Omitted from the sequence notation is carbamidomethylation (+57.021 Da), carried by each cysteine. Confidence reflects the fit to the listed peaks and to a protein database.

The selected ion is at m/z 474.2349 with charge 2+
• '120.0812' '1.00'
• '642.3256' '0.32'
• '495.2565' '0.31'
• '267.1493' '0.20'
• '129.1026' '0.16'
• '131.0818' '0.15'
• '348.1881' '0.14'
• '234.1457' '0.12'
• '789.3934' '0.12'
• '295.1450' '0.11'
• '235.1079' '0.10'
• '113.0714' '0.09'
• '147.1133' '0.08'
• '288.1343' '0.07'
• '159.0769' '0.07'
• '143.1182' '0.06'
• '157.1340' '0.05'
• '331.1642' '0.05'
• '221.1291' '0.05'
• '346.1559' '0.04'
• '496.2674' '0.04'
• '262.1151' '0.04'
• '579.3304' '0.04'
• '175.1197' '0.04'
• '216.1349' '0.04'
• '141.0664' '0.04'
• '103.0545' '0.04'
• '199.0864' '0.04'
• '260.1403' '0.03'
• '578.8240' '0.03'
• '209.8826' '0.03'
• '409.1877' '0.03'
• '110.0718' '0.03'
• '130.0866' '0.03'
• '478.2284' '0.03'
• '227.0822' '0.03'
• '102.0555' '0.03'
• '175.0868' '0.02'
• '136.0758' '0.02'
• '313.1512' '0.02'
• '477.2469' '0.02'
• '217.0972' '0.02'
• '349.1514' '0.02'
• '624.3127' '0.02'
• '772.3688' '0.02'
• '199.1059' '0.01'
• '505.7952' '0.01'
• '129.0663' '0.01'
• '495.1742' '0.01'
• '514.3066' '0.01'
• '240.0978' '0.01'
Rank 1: GTFFFNSK
Reliability: 0.99
PTMs: none
Elemental formula: C46H62N10O12
Mass error: +0.4 ppm
Share of listed intensity explained: 77%
Backbone bonds with an ion: 6 of 7
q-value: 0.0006
Protein: Peptidase, U32 family (CD630_12280, Q18B88)
Species: Clostridioides difficile
Residues whose order the peaks leave open: G1-T2
Peak assignments: [(147.11, "y(1)"), (234.15, "y(2)"), (348.19, "y(3)"), (495.26, "y(4)"), (642.33, "y(5)"), (789.39, "y(6)"), (159.08, "b(2)"), (129.10, "y(1)-H2O"), (130.09, "y(1)-NH3"), (216.13, "y(2)-H2O"), (331.16, "y(3)-NH3"), (477.25, "y(4)-H2O"), (478.23, "y(4)-NH3"), (624.31, "y(5)-H2O"), (313.15, "y(5)-NH3++"), (772.37, "y(6)-NH3"), (141.07, "b(2)-H2O"), (288.13, "b(3)-H2O"), (131.08, "a(2)"), (267.15, "internal FF-CO"), (295.15, "internal FF"), (349.15, "internal FNS"), (409.19, "internal FFN"), (120.08, "imm. F")]

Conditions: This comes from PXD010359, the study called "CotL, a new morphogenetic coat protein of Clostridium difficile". The sample originates from Clostridioides difficile 630. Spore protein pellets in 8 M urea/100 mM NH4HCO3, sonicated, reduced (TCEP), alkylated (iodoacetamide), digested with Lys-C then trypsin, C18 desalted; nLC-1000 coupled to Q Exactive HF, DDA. Sample details: strain: 630; material: spores; extract: total spore proteins, urea 8 M. Proteins were cut into peptides with trypsin. Tandem mass spectra were obtained on Q Exactive HF by means of HCD fragmentation.